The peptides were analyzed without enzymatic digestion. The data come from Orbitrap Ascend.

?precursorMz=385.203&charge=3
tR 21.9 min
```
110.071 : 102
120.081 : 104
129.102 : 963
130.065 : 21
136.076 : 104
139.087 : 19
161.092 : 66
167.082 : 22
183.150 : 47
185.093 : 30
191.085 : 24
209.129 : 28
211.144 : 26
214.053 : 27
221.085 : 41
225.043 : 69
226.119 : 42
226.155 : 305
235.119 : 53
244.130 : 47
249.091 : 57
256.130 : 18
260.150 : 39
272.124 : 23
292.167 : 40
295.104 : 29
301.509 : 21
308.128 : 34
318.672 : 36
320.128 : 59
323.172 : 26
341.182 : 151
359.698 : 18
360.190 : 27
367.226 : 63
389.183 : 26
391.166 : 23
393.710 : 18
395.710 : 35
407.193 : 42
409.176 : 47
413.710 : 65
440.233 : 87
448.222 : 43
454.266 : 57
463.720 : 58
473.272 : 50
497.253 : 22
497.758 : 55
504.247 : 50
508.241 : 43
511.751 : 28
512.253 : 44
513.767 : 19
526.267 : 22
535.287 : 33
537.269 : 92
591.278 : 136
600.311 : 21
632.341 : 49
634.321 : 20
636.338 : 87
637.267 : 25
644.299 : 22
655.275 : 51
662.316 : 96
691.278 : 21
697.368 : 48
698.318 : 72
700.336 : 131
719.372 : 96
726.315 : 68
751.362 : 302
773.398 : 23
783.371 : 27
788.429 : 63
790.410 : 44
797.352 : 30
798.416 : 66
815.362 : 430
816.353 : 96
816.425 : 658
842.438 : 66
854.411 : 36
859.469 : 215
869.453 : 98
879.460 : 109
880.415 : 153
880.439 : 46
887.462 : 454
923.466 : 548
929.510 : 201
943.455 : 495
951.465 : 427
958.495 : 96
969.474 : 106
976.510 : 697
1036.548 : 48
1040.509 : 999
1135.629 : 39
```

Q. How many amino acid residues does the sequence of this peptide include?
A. 10 residues in total.

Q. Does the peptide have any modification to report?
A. Yes. Reportable: oxidation on M8.

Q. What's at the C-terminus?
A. Alanine, i.e. A.

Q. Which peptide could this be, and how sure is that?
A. IPKDYKTM[Oxidation]AA [99%]

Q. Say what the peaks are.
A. 161.092 y2; 308.128 y3; 409.176 y4; 537.269 y5; 700.336 y6; 815.362 y7; 943.455 y8; 1040.509 y9; 211.144 b2; 454.266 b4; 497.253 b8++; 244.130 y3-CH4SO; 391.166 y4-H2O; 473.272 y5-CH4SO; 636.338 y6-CH4SO; 751.362 y7-CH4SO; 797.352 y7-H2O; 879.460 y8-CH4SO; 463.720 y8-NH3++; 976.510 y9-CH4SO; 511.751 y9-H2O++; 929.510 b8-CH4SO; 183.150 a2; 320.128 int TM[Oxidation]A; 341.182 int PKD; 407.193 int KDY; 448.222 int KTM[Oxidation]A; 504.247 int PKDY; 508.241 int DYKT; 535.287 int KDYK; 632.341 int PKDYK; 136.076 Y immonium

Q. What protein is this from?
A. cAMP-dependent protein kinase type I-alpha regulatory subunit (PRKAR1A, P10644), residues 118 to 127.

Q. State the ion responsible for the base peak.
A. At m/z 1040.509: y9, corresponding to the last 9 residues (PKDYKTMAA), charge 1+.